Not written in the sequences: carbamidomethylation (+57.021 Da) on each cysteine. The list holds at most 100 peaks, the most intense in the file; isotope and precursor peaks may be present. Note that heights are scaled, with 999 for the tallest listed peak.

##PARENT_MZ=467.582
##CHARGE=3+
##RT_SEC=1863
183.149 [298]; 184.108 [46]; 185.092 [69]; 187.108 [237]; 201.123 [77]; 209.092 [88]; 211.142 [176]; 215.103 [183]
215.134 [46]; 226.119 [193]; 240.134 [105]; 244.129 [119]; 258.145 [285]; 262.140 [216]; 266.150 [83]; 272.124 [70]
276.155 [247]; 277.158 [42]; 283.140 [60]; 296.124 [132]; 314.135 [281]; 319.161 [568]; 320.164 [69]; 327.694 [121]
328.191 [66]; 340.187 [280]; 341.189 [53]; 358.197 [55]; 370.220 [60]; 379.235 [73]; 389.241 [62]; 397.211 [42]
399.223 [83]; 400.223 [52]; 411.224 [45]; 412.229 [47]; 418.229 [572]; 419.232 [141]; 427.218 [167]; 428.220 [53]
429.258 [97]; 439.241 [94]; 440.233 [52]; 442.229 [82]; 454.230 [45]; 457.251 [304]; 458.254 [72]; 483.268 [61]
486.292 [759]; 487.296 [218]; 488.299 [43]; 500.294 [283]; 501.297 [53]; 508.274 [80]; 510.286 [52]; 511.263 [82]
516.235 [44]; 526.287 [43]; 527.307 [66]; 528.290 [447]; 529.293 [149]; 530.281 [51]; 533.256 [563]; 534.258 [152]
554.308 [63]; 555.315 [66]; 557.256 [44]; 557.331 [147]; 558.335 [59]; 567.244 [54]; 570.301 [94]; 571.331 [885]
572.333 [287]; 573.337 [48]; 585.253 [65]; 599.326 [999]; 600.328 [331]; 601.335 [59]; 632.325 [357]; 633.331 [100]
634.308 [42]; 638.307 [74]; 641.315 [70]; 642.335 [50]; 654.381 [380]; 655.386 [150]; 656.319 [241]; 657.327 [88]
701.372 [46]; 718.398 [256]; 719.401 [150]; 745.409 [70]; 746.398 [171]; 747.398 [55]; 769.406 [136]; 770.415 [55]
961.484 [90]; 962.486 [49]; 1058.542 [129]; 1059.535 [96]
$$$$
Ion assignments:
418.229,y4
319.161,y3
533.256,y5
632.325,y6
314.135,int PSE
656.319,b6
187.108,a2
262.140,y2
215.103,b2
427.218,int PSEI
534.258,y5 isotope
419.232,y4 isotope
769.406,b7
296.124,int PSE-H2O
1058.542,y10
244.129,y2-H2O
633.331,y6 isotope
570.301,b11(2+)
961.484,y9
657.327,b6 isotope
442.229,int KPSE
641.315,int PSEIVD
272.124,int DVG
745.409,y7
320.164,y3 isotope
770.415,b7 isotope
428.220,int PSEI isotope
962.486,y9 isotope
516.235,y5-NH3
526.287,int PSEIV
First choice: VDKPSEIVDVGDK - 99%
Elemental formula: C60H101N15O23 | Neutral mass: 1399.724 Da | Stretches of unproven order: V1-D2, S5-E6, D12-K13

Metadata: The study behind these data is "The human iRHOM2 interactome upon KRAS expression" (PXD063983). Derived from Homo sapiens. Sample conditions: material: cells (anti-HA immunoprecipitate); genotype: empty vector; treatment: GFP control; medium: DMEM high glucose with 10% FBS; extract: anti-HA pull-down, on-bead tryptic digest. The proteins were cleaved with trypsin. Instrument: Q Exactive (fragmentation by HCD).